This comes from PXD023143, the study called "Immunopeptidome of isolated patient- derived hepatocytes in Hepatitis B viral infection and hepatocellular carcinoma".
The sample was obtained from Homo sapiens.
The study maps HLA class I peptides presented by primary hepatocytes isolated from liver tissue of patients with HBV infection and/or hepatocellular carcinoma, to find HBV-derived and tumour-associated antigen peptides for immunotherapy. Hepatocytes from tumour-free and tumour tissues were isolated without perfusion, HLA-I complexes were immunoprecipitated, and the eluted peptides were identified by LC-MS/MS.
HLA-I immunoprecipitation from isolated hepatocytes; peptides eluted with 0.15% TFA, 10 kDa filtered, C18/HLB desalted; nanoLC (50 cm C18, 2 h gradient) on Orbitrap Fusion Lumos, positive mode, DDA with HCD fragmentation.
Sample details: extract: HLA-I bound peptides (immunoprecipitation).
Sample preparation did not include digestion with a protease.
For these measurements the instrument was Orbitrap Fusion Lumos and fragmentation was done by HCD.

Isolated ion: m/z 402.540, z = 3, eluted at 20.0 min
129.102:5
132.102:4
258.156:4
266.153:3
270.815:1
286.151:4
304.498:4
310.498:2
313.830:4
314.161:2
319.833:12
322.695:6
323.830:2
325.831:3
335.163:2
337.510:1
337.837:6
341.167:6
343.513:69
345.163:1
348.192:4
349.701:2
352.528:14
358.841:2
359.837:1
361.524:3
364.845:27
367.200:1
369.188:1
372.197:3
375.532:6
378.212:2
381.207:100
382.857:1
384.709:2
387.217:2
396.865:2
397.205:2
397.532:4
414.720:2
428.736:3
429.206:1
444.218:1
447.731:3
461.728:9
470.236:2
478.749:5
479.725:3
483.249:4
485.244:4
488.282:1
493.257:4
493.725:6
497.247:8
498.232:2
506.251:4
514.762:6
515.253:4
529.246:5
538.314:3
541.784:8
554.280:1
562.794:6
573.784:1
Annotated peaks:
- 132.102: y1 +L
- 488.282: y4 +REA
- 322.695: y5++ +R
- 387.217: y6++ +E
- 286.151: b2 +RE
- 378.212: y6-H2O++
- 369.188: b3-CH4SO
- 498.232: b4-CH4SO
- 429.206: b6-NH3++
- 493.725: b7-NH3++
- 529.246: b8-NH3++
- 258.156: a2
- 381.207: p-CH4SO+++
- 396.865: p-NH3+++
Peptide call: REM(+15.99)ERREAL
Confidence in the match: 90%
Theoretical neutral mass: 1204.5983 Da
Share of listed intensity explained: 34%
Bonds covered: 5 of 8
Neutral mass: 1204.598 Da
Order taken from the database: R1-E2, R6-A8